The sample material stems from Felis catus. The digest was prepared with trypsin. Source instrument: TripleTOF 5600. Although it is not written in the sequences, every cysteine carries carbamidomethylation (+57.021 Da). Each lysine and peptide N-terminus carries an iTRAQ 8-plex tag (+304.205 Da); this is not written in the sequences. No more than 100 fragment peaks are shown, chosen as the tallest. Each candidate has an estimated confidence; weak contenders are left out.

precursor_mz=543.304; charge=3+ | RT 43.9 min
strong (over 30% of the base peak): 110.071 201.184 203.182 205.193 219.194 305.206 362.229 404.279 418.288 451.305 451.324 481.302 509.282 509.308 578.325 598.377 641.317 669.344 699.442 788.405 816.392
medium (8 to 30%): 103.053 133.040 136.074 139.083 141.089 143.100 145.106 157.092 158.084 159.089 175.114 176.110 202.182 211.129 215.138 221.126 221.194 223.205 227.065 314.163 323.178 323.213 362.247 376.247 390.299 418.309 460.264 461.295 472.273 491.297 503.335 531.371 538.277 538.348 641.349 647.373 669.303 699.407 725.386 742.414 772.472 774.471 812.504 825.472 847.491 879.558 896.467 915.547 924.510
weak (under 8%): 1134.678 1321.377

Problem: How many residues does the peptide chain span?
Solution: It has 8 residues.

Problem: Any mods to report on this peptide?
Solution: Nope.

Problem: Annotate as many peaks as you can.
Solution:
451.324 → y1
598.377 → y2
699.442 → y3
812.504 → y4
362.229 → b1
509.308 → b2
669.344 → b3
816.392 → b4
491.297 → b2-H2O
481.302 → a2
641.349 → a3
788.405 → a4

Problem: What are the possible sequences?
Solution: GFCFITFK
How sure: 99%

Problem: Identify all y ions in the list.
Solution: y1, y2, y3 and y4.

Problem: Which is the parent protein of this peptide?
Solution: RRM domain-containing protein (HNRNPD, A0ABI7Z1L1), residues 425 to 432.

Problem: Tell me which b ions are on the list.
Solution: b1, b2, b3 and b4.